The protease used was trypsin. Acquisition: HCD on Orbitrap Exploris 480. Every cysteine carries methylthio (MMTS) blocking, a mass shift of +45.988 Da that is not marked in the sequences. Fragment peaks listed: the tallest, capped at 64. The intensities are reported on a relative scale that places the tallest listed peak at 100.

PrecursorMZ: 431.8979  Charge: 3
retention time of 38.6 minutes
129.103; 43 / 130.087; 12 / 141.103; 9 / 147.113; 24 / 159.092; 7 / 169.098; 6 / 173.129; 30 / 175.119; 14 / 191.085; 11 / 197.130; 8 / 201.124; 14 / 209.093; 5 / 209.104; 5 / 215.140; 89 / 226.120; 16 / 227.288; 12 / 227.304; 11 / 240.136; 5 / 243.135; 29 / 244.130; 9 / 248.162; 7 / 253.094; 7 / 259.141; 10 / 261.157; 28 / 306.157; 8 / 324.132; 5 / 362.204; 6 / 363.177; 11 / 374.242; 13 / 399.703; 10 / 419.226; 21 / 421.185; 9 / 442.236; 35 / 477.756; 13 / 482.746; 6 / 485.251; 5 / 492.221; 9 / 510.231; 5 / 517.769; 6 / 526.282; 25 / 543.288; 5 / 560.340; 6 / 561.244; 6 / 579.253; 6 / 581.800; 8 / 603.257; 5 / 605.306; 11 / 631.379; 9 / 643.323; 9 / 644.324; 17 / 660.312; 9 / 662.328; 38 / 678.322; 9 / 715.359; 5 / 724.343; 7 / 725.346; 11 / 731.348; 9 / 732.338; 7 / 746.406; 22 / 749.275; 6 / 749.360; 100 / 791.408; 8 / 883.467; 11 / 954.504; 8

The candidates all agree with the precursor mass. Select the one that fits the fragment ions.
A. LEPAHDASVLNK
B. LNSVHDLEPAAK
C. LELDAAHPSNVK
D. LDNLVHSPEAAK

A, i.e. LEPAHDASVLNK. Matched fragment ions of the b and y series: 12 for A, 1 for B, 3 for C and 1 for D.

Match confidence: very high, 99%
Ions assigned: y1 = 147.113, y2 = 261.157, y3 = 374.242, y5 = 560.340, y6 = 631.379, y7 = 746.406, y8 = 883.467, y8^2 = 442.236, y9 = 954.504, y9^2 = 477.756, y10^2 = 526.282, b2 = 243.135, y1-H2O = 129.103, y1-NH3 = 130.087, y2-NH3 = 244.130, y10-NH3^2 = 517.769, y11-H2O^2 = 581.800, a2 = 215.140, int. PAH = 306.157, int. AHD = 324.132, int. PAHD = 421.185, int. PAHDA = 492.221, int. PAHDAS = 579.253